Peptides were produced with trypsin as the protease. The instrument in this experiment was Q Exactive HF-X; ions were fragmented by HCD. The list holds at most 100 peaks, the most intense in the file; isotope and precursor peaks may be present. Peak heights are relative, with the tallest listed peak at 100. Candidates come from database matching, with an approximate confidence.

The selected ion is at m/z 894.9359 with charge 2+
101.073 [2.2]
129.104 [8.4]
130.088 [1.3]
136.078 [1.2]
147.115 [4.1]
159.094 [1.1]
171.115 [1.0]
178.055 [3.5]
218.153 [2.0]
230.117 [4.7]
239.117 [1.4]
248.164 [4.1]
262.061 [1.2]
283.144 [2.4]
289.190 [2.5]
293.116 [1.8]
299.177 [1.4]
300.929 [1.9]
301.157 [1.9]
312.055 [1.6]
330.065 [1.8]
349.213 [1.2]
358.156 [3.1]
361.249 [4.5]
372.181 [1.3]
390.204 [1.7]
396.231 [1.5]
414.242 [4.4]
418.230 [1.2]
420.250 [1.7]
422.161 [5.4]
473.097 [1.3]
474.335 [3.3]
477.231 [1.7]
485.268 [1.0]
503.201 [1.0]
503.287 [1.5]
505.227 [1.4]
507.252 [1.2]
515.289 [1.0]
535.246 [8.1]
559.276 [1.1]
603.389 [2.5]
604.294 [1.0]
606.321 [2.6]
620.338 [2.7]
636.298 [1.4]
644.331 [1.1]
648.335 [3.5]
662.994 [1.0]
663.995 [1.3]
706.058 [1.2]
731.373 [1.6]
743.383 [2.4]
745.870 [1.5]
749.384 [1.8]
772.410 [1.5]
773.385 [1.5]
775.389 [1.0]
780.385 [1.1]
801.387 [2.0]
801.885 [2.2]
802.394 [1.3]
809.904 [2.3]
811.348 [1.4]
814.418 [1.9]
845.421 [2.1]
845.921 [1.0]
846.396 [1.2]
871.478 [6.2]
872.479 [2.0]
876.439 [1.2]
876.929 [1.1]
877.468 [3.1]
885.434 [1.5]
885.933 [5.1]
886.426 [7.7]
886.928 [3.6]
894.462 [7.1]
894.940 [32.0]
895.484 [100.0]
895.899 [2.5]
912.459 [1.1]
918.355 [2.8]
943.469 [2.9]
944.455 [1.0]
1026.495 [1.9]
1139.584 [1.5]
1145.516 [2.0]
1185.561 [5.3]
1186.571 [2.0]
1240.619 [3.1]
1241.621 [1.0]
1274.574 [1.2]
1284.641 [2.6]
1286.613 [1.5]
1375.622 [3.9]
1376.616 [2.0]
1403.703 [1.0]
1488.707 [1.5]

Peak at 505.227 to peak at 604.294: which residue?
The residue matching the gap of 99.067 is valine (V), residue mass 99.068.

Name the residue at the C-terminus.
Lysine, symbol K.

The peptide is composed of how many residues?
Residues: 16.

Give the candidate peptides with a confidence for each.
WGNFVNQEAHGEATTK
Estimated confidence: 0.99

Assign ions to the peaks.
101.073 imm Q, 129.104 y_1-H2O, 130.088 y_1-NH3, 147.115 y_1, 159.094 imm W, 248.164 y_2, 349.213 y_3, 358.156 b_3, 420.250 y_4, 477.231 a_4, 505.227 b_4, 604.294 b_5, 606.321 y_6, 743.383 y_7, 773.385 y_14^2+, 801.885 y_15^2+, 802.394 y_15^2+ iso1, 814.418 y_8, 846.396 b_7, 885.933 p-H2O^2+, 886.426 p-NH3^2+, 886.928 p-NH3^2+ iso1, 943.469 y_9, 1185.561 y_11, 1186.571 y_11 iso1, 1284.641 y_12
Another precursor seems to contribute: DGKITESDYNYINEK/2 at m/z 894.92, with 301.157 b_3, 390.204 y_3, 414.242 b_4, 503.287 y_4, 515.289 b_5, 644.331 b_6, 1274.574 y_10, 1375.622 y_11, 1488.707 y_12